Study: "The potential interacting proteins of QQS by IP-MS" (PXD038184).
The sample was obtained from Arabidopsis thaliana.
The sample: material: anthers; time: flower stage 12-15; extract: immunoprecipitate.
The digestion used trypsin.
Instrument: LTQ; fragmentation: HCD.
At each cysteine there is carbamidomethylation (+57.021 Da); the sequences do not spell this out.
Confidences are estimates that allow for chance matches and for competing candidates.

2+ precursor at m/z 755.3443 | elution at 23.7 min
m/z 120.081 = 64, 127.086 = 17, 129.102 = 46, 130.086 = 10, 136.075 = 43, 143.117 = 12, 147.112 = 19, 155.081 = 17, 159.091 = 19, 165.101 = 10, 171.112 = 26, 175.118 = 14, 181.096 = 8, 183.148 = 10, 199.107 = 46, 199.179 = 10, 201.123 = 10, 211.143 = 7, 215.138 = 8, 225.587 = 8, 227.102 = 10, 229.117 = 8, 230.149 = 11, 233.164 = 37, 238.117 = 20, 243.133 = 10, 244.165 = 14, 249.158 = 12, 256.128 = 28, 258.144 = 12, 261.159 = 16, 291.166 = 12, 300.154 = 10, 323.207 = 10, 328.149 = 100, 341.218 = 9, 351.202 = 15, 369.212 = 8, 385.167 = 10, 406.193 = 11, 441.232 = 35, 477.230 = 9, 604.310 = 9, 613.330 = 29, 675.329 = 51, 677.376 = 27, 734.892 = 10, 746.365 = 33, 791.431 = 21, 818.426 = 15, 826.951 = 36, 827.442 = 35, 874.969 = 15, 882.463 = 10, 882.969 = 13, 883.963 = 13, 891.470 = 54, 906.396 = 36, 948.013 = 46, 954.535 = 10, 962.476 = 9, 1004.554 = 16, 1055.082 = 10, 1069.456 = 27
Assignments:
y(1)	147.112
y(3)	291.166
y(4)	406.193
y(5)	477.230
y(7)	675.329
y(8)	746.365
y(9)	906.396
y(10)	1069.456
b(2)	199.107
b(3)	328.149
b(4)	441.232
y(1)-H2O	129.102
y(1)-NH3	130.086
b(2)-H2O	181.096
a(2)	171.112
a(3)	300.154
immonium Y	136.075
Call: (fo)-GIELYCAPTADGSK
Estimated probability: 0.85
Also possible: n/a
Modified residues: formylation on the N-terminus
Precursor mass error: -5.1 ppm
Share of listed intensity explained: 39%
Cleavages seen: 10 of 13
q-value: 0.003
Observed mass: 1508.674 Da
Order not shown by the fragments: G1-I2, P8-T9, G12-S13